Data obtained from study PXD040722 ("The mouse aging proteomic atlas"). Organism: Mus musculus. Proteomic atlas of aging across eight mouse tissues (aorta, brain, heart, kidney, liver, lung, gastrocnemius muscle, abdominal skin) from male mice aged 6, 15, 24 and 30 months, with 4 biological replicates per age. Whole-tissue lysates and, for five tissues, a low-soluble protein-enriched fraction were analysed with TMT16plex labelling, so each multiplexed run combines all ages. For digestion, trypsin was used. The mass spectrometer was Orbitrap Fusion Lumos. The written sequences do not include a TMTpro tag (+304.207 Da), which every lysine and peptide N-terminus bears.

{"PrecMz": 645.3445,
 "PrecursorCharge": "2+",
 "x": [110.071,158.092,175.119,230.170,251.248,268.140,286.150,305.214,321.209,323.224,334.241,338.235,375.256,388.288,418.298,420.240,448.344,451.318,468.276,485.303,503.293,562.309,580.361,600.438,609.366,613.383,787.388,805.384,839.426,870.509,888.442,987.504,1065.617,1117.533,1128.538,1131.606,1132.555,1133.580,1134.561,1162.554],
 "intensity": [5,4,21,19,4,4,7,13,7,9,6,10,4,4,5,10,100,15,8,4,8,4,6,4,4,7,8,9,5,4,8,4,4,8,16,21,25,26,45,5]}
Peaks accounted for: 175.119 = y1, 503.293 = y4, 468.276 = b1, 787.388 = b3, 888.442 = b4, 987.504 = b5, 158.092 = y1-NH3, 286.150 = y2-NH3, 805.384 = y6-NH3, 305.214 = intact tag
Peptide: YW[Trp->Kynurenin]ETVQR (strong)
Formula: C52[13C]7H89N13[15N]2O17
Precursor mass error: +0.6 ppm
Cleavages seen: 5 of 6
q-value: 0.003
Protein: Acetyl-coenzyme A synthetase 2-like, mitochondrial (Acss1, Q99NB1)
Protein positions: 365-371
Observed mass: 1288.674 Da